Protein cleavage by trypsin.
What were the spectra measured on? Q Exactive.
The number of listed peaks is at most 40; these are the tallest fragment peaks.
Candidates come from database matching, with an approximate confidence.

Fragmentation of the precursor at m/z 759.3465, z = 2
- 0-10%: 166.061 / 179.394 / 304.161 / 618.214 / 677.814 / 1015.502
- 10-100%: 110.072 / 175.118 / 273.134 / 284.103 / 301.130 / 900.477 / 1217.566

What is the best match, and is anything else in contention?
YHSDDPEKLEER (confident)

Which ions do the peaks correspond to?
301.130: b_2 | 900.477: y_7 | 1217.566: y_10 | 175.118: y_1 | 273.134: a_2 | 110.072: Imm-H | 677.814: y_11^2 | 304.161: y_2 | 1015.502: y_8 | 618.214: b_5

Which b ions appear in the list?
b2 and b5.

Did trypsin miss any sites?
The number of missed sites is 1: after K8.

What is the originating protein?
SPFH/band 7 domain protein (MXAN_6542, Q1CY59), residues 106 to 117.